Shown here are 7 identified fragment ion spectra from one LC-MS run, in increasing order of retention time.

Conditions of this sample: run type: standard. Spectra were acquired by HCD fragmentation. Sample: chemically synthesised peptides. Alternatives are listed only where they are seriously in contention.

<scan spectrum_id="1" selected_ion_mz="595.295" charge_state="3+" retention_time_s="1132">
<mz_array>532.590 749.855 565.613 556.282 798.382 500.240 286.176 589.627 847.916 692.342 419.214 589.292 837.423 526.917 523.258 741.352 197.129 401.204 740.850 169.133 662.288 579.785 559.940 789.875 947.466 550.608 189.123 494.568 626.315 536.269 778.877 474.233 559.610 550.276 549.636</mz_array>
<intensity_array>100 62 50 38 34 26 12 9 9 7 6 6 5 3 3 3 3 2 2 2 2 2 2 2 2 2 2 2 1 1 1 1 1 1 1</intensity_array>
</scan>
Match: NLKAHASDPHSPQDPVA, probability 0.99
Fragment annotation: 169.133: internal-PV-CO; 189.123: y2+; 197.129: internal-PV; 286.176: y3+; 401.204: y4+; 419.214: b8++; 474.233: y9++; 536.269: b10++; 579.785: b11++; 589.292: prec-H2O+++; 589.627: prec-H2O+++ M+1; 626.315: y6+; 662.288: internal-PHSPQD; 692.342: b13++; 740.850: b14-H2O++; 741.352: b14-H2O++ M+1; 749.855: b14++; 778.877: y15++; 789.875: b15-NH3++; 798.382: b15++; 837.423: b8+; 847.916: b16++; 947.466: y9+

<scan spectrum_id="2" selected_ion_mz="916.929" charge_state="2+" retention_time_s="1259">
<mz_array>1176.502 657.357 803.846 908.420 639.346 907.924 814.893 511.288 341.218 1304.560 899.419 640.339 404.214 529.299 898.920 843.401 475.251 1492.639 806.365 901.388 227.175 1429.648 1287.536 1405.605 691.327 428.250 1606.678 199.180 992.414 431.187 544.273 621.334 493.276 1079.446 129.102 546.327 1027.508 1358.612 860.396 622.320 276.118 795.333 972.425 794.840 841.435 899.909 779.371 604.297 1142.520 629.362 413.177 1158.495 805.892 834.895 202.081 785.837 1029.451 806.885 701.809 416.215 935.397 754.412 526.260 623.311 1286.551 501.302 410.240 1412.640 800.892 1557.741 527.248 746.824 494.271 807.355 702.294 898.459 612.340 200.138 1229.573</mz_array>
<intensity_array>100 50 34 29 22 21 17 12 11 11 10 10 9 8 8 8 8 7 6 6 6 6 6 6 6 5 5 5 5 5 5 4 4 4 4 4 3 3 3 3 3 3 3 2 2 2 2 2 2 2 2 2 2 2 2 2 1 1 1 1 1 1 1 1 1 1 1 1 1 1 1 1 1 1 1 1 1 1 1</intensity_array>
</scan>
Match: LINSTQPSGEDSEAKAGE, probability 0.99
Fragment annotation: 199.180: a2+; 200.138: internal-AK; 202.081: internal-NS; 227.175: b2+; 276.118: y3+; 341.218: b3+; 404.214: y4+; 410.240: b4-H2O+; 416.215: internal-INST; 428.250: b4+; 431.187: internal-NSTQ; 475.251: y5+; 501.302: a5+; 511.288: b5-H2O+; 529.299: b5+; 604.297: y6+; 629.362: a6+; 639.346: b6-H2O+; 657.357: b6+; 691.327: y7+; 746.824: y15++; 754.412: b7+; 779.371: b15++; 794.840: y16-H2O++; 795.333: y16-NH3++; 803.846: y16++; 805.892: b16-H2O++; 814.893: b16++; 834.895: b17-NH3++; 841.435: b8+; 843.401: b17++; 860.396: y17++; 898.459: b9+; 907.924: prec-H2O++; 908.420: prec-NH3++; 935.397: y9+; 992.414: y10+; 1027.508: b10+; 1079.446: y11+; 1142.520: b11+; 1158.495: y12-H2O+; 1176.502: y12+; 1229.573: b12+; 1286.551: y13-H2O+; 1287.536: y13-NH3+; 1304.560: y13+; 1358.612: b13+; 1405.605: y14+; 1429.648: b14+; 1492.639: y15+; 1557.741: b15+; 1606.678: y16+

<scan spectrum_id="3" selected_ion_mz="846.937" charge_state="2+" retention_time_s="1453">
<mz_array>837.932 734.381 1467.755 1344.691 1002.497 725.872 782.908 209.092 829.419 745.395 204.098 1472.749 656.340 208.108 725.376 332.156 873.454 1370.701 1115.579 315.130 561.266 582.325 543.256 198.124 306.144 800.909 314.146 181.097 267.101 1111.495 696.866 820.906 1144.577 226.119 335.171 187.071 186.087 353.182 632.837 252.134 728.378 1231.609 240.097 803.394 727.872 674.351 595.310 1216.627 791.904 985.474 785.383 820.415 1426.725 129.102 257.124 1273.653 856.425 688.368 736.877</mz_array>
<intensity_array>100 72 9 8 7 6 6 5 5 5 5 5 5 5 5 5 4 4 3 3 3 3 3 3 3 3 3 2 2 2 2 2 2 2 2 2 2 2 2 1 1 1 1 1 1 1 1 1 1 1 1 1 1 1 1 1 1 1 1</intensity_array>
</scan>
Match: QPPPGTLEQGRSIQQG, probability 0.99
Fragment annotation: 186.087: y2-H2O+; 187.071: y2-NH3+; 198.124: a2+; 204.098: y2+; 208.108: b2-H2O+; 209.092: b2-NH3+; 226.119: b2+; 252.134: internal-PPG; 257.124: internal-QQ; 306.144: b3-NH3+; 314.146: y3-H2O+; 315.130: y3-NH3+; 332.156: y3+; 353.182: internal-PPGT; 561.266: b6-NH3+; 595.310: internal-PPGTLE; 674.351: b7-NH3+; 688.368: y6+; 725.376: y14-H2O++; 725.872: y14-NH3++; 734.381: y14++; 736.877: b14-NH3++; 745.395: y7+; 782.908: y15++; 800.909: b15-NH3++; 803.394: b8-NH3+; 820.415: b8+; 837.932: prec-H2O++; 856.425: y8-NH3+; 873.454: y8+; 985.474: y9-NH3+; 1002.497: y9+; 1115.579: y10+; 1144.577: b11-NH3+; 1216.627: y11+; 1231.609: b12-NH3+; 1273.653: y12+; 1344.691: b13-NH3+; 1370.701: y13+; 1467.755: y14+; 1472.749: b14-NH3+

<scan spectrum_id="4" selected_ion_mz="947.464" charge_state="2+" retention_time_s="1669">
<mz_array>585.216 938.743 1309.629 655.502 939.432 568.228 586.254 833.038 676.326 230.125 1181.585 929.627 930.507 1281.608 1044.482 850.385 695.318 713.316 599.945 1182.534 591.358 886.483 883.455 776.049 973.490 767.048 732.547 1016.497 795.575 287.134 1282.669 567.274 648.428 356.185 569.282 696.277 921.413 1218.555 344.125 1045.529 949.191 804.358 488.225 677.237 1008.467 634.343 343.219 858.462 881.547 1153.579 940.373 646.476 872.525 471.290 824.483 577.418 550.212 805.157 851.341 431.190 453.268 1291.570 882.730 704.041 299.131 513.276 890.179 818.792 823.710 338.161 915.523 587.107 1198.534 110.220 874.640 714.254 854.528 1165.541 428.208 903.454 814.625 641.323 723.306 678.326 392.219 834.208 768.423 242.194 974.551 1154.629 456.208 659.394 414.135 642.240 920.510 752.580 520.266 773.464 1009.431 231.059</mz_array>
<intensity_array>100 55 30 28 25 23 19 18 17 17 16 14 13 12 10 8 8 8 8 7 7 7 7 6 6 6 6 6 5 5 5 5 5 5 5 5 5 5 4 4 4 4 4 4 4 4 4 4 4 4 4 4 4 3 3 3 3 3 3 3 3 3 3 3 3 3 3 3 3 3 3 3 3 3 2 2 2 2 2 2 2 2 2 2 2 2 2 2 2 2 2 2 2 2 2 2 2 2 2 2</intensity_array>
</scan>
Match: EGRLGYPLSAHQPGSGGPN, probability 0.90
Fragment annotation: 287.134: y3+; 431.190: y5+; 513.276: b5+; 568.228: y7-NH3+; 695.318: y8-H2O+; 713.316: y8+; 850.385: y9+; 886.483: b8+; 921.413: y10+; 1008.467: y11+; 1181.585: b11+

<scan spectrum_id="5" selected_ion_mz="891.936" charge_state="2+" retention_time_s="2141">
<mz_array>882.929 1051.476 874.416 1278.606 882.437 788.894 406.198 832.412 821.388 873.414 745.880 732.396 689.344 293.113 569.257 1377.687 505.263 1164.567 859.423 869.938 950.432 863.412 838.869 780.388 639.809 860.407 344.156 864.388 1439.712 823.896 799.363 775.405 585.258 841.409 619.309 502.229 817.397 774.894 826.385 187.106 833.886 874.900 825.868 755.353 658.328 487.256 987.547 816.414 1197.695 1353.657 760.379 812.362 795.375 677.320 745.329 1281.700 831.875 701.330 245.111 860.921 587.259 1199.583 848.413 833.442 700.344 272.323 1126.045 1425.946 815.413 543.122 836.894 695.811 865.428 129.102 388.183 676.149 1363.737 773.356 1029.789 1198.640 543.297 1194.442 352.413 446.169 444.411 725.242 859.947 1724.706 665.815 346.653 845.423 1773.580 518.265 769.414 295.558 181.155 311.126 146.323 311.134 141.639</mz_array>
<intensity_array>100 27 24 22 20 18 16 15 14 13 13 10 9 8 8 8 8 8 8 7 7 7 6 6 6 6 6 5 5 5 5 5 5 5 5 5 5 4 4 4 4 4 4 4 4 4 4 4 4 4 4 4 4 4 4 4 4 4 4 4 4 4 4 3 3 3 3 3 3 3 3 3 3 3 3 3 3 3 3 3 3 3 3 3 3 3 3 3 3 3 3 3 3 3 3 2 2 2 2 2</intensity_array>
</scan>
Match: EYLVNITEYRASHST, probability 0.99
Fragment annotation: 293.113: b2+; 344.156: y3+; 388.183: b3-H2O+; 406.198: b3+; 487.256: b4-H2O+; 502.229: y5+; 505.263: b4+; 619.309: b5+; 639.809: y11++; 658.328: y6+; 689.344: y12++; 732.396: b6+; 745.880: y13++; 780.388: b13-NH3++; 788.894: b13++; 816.414: b7-NH3+; 821.388: y7+; 823.896: b14-NH3++; 832.412: b14++; 833.442: b7+; 882.929: prec-H2O++; 950.432: y8+; 1051.476: y9+; 1164.567: y10+; 1278.606: y11+; 1377.687: y12+; 1439.712: b12+

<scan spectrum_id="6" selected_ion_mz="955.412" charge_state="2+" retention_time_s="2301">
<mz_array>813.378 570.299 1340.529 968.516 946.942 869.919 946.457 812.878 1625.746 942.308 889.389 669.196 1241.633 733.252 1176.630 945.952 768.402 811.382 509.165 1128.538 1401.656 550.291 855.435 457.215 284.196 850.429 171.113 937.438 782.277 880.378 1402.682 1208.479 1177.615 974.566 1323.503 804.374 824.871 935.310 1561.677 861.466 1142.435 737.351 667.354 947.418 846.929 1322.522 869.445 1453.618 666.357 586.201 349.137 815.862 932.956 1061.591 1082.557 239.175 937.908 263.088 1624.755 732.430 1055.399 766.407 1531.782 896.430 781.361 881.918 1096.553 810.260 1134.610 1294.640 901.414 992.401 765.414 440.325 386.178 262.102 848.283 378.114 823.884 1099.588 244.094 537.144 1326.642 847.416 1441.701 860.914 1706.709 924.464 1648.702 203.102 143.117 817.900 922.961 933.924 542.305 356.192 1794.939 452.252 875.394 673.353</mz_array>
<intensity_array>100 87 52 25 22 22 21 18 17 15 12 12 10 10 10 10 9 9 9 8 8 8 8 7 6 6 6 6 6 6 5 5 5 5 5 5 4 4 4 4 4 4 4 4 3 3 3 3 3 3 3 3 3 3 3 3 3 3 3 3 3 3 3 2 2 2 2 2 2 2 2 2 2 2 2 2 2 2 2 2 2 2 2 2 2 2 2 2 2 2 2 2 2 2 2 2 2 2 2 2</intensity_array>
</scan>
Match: RNDALPTSLC(cam)LC(cam)C(cam)SEN, probability 0.99
Fragment annotation: 244.094: y2-H2O+; 262.102: y2+; 349.137: y3+; 386.178: b3+; 457.215: b4+; 509.165: y4+; 537.144: internal-C(cam)C(cam)SE; 542.305: a5+; 570.299: b5+; 667.354: b6+; 669.196: y5+; 768.402: b7+; 781.361: b13++; 782.277: y6+; 815.862: b14-H2O++; 824.871: b14++; 855.435: b8+; 880.378: b15-H2O++; 889.389: b15++; 942.308: y7+; 968.516: b9+; 1055.399: y8+; 1128.538: b10+; 1142.435: y9+; 1241.633: b11+; 1322.522: y11-H2O+; 1323.503: y11-NH3+; 1340.529: y11+; 1401.656: b12+; 1453.618: y12+; 1561.677: b13+; 1648.702: b14+

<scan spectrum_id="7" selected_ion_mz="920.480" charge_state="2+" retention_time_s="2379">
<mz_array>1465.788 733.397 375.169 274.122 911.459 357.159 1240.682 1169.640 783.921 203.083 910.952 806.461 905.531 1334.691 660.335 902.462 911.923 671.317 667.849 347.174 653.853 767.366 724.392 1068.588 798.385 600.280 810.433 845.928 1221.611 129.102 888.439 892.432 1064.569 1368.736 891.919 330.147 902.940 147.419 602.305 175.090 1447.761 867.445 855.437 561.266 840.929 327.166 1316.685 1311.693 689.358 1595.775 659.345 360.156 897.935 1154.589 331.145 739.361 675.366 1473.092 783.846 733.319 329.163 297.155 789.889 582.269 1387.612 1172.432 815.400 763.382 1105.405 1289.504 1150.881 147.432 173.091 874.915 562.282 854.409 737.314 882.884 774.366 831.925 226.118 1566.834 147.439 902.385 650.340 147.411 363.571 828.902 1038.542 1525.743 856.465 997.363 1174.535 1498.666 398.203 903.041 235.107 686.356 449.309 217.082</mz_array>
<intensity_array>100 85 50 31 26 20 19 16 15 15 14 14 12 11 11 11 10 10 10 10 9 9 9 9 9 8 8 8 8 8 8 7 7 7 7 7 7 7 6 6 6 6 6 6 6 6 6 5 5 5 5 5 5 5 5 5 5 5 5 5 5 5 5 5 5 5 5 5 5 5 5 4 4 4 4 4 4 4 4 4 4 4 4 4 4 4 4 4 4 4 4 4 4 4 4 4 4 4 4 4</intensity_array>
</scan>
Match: MAATPGAATYVKTTSGSII, probability 0.99
Fragment annotation: 173.091: internal-AT; 175.090: a2+; 203.083: b2+; 226.118: internal-PGA; 274.122: b3+; 297.155: internal-PGAA; 327.166: internal-ATPG; 347.174: a4+; 357.159: b4-H2O+; 375.169: b4+; 398.203: internal-PGAAT; 561.266: internal-PGAATY; 582.269: b7-H2O+; 600.280: b7+; 671.317: b8+; 724.392: y15-H2O++; 733.397: y15++; 783.921: y16++; 798.385: b17++; 806.461: y8+; 810.433: y17-H2O++; 845.928: b18-H2O++; 905.531: y9+; 1068.588: y10+; 1169.640: y11+; 1240.682: y12+; 1368.736: y14+; 1465.788: y15+; 1566.834: y16+; 1595.775: b17+